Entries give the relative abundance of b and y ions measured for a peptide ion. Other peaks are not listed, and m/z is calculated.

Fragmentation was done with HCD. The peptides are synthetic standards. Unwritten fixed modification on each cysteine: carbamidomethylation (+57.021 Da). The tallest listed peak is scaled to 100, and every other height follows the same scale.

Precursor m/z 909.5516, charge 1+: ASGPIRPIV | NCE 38
[231.170, 11.1] y2
[313.151, 28.6] b4
[328.223, 36.5] y3
[426.235, 20.6] b5
[484.324, 12.7] y4
[582.336, 100.0] b6
[679.389, 6.3] b7
[694.461, 6.3] y6
[751.482, 11.1] y7
[792.473, 17.5] b8

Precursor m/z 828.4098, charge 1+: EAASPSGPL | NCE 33
[201.087, 4.0] b2
[229.155, 39.0] y2
[272.124, 9.0] b3
[286.176, 33.0] y3
[359.156, 6.0] b4
[373.208, 6.0] y4
[456.209, 3.0] b5
[470.261, 100.0] y5
[557.293, 23.0] y6
[600.262, 4.0] b7

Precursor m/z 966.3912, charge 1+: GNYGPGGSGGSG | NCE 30
[335.135, 1.0] b3
[392.156, 4.0] b4
[421.168, 6.0] y6
[478.189, 3.0] y7
[489.209, 5.0] b5
[546.231, 6.0] b6
[575.242, 100.0] y8
[603.252, 7.0] b7
[632.263, 68.0] y9
[690.284, 7.0] b8
[747.306, 3.0] b9
[795.327, 7.0] y10
[804.327, 3.0] b10
[891.359, 3.0] b11

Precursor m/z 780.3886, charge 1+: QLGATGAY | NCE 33
[182.081, 60.0] y1
[242.150, 100.0] b2
[253.118, 30.0] y2
[299.171, 74.3] b3
[310.140, 24.3] y3
[370.208, 45.7] b4
[411.187, 37.1] y4
[471.256, 22.9] b5
[528.278, 10.0] b6
[539.246, 10.0] y6
[599.315, 30.0] b7

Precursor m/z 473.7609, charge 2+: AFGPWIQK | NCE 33
[147.113, 21.0] y1
[219.113, 31.0] b2
[275.171, 26.0] y2
[276.134, 6.0] b3
[336.197, 32.0] y5^2+
[364.708, 6.0] y6^2+
[388.255, 30.0] y3
[438.242, 2.0] y7^2+
[559.266, 2.0] b5
[574.335, 26.0] y4
[671.388, 27.0] y5
[728.409, 100.0] y6
[875.477, 8.0] y7

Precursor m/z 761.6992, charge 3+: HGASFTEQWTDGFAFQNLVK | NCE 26
[147.113, 22.0] y1
[246.181, 9.0] y2
[410.240, 8.0] y7^2+
[473.308, 19.0] y4
[500.225, 14.0] b5
[522.730, 17.0] b9^2+
[573.254, 16.0] b10^2+
[601.273, 18.0] b6
[601.367, 22.0] y5
[659.278, 9.0] b12^2+
[730.315, 39.0] b7
[748.435, 65.0] y6
[819.472, 80.0] y7
[858.374, 100.0] b8
[962.916, 11.0] b17^2+
[966.541, 16.0] y8
[1019.458, 11.0] b18^2+
[1023.562, 36.0] y9
[1044.453, 34.0] b9
[1138.589, 56.0] y10
[1145.501, 15.0] b10
[1239.637, 58.0] y11
[1317.549, 20.0] b12
[1425.716, 10.0] y12

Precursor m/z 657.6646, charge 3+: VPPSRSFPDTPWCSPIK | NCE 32
[147.113, 7.0] y1
[197.128, 14.0] b2
[260.197, 1.0] y2
[357.250, 9.0] y3
[444.226, 14.0] y7^2+
[444.282, 5.0] y4
[604.312, 8.0] y5
[771.415, 1.0] b7
[790.392, 6.0] y6
[839.406, 4.0] y14^2+
[887.444, 24.0] y7
[887.933, 100.0] y15^2+
[936.459, 13.0] y16^2+
[983.495, 3.0] b9
[988.492, 10.0] y8
[1084.542, 3.0] b10
[1103.519, 4.0] y9
[1200.572, 1.0] y10

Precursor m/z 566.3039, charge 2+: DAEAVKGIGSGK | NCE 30
[147.113, 16.0] y1
[187.071, 68.0] b2
[204.134, 22.0] y2
[291.166, 12.0] y3
[316.114, 84.0] b3
[323.698, 5.0] y7^2+
[348.188, 35.0] y4
[373.232, 4.0] y8^2+
[387.151, 100.0] b4
[408.751, 47.0] y9^2+
[461.272, 9.0] y5
[473.272, 78.0] y10^2+
[486.219, 28.0] b5
[508.790, 68.0] y11^2+
[518.293, 90.0] y6
[614.314, 2.0] b6
[646.388, 95.0] y7
[671.336, 8.0] b7
[745.457, 59.0] y8
[784.420, 10.0] b8
[816.494, 59.0] y9
[841.441, 3.0] b9
[928.473, 5.0] b10
[945.536, 22.0] y10
[985.495, 3.0] b11

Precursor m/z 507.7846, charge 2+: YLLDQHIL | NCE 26
[132.102, 13.0] y1
[245.186, 7.0] y2
[277.155, 50.0] b2
[369.711, 5.0] y6^2+
[382.245, 7.0] y3
[385.695, 3.0] b6^2+
[390.239, 3.0] b3
[426.253, 4.0] y7^2+
[510.303, 10.0] y4
[625.330, 27.0] y5
[738.414, 100.0] y6
[770.383, 7.0] b6
[851.499, 16.0] y7
[883.467, 4.0] b7

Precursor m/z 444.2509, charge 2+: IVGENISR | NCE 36
[175.119, 11.0] y1
[213.160, 7.0] b2
[262.151, 5.0] y2
[270.181, 1.0] b3
[375.235, 3.0] y3
[489.278, 15.0] y4
[618.321, 4.0] y5
[675.342, 100.0] y6
[774.410, 27.0] y7

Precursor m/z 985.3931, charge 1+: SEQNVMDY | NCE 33
[182.081, 3.0] y1
[217.082, 39.0] b2
[297.108, 11.0] y2
[345.140, 50.0] b3
[428.149, 8.0] y3
[459.183, 100.0] b4
[558.252, 97.0] b5
[689.292, 6.0] b6